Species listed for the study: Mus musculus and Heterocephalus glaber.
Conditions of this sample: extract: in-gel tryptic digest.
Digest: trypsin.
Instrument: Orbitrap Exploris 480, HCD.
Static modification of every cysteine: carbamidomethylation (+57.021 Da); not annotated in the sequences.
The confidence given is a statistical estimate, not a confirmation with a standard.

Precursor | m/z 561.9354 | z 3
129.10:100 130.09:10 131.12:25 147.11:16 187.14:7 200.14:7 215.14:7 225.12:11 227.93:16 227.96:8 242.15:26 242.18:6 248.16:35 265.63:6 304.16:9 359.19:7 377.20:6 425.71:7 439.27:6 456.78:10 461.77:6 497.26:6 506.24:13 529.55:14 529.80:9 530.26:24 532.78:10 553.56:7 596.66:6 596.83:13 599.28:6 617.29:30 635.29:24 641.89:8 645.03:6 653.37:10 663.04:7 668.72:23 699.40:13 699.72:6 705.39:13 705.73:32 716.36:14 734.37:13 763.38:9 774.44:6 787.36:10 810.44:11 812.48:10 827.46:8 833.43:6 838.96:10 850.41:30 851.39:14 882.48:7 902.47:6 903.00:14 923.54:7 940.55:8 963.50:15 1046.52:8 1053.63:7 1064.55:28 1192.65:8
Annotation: y4^2 265.63; y2 304.16; y4 530.26; y5-H2O 599.28; y5 617.29; b6-H2O 716.36; b6 734.37; y7-CH4SO 787.36; b7 833.43; b8-H2O 902.47
Putative peptide: KFLEESVSM(+15.99)SPEER (90%)
Calculated monoisotopic mass: 1682.7822 Da
Precursor mass error: +1.3 ppm
Backbone bonds with an ion: 5 of 13
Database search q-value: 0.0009
Order taken from the database: K1-S6, S8-M9, P11-E12, E13-R14